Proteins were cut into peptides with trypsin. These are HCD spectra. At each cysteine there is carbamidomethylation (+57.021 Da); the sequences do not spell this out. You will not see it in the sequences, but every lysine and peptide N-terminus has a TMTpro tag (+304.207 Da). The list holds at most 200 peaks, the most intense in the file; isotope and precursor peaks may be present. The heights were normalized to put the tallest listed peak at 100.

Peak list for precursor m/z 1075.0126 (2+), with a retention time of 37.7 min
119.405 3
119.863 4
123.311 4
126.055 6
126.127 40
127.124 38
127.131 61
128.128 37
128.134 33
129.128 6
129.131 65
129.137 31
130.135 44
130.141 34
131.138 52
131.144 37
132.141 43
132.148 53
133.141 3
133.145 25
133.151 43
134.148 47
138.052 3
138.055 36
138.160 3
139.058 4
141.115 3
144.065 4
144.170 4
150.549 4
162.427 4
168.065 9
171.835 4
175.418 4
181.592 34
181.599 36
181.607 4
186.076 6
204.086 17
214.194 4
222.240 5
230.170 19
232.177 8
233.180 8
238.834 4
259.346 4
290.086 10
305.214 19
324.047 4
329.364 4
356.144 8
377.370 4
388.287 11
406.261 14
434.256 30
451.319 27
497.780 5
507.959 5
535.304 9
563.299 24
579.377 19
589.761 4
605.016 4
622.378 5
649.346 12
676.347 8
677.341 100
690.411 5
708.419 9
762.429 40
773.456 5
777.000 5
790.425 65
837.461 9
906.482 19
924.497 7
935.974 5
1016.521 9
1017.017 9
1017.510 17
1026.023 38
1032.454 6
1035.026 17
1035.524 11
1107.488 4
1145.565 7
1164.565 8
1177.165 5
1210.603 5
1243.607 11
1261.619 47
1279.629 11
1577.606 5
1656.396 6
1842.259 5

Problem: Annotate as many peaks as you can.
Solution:
y1+ +K: 451.319
y2+ +Q: 579.377
y3+ +E: 708.419
y4+ +E: 837.461
b1+ +E: 434.256
b2+ +E: 563.299
b3+ +N: 677.341
b4+ +L: 790.425
b6+ +PE: 1016.521
b7+ +E: 1145.565
y3-H2O+: 690.411
y5-H3PO4+: 906.482
y7-H3PO4+: 1164.565
y8-H3PO4+: 1261.619
a1+: 406.261
a2+: 535.304
a3+: 649.346
a4+: 762.429
precursor-H3PO4++: 1026.023
internal-PEE: 356.144
tag ion: 305.214
reporter ion: 126.127
reporter ion: 127.124
reporter ion: 127.131
reporter ion: 128.128
reporter ion: 128.134
reporter ion: 129.128
reporter ion: 129.131
reporter ion: 129.137
reporter ion: 130.135
reporter ion: 130.141
reporter ion: 131.138
reporter ion: 131.144
reporter ion: 132.141
reporter ion: 132.148
reporter ion: 133.141
reporter ion: 133.145
reporter ion: 133.151
reporter ion: 134.148

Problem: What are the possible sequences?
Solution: EENLPEES[+79.9663]EEQK
Estimated confidence: 99%

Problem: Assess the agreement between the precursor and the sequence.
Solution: The computed m/z is 1075.0133; the error is therefore -0.7 ppm.

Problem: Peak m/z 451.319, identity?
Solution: The peak at m/z 451.319 comes from y1+, that is, the last residue (K), charge 1+.

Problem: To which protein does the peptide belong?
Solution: Golgi integral membrane protein 4 (Golim4, Q8BXA1), residues 533 to 544.

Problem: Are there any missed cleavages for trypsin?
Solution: There are none.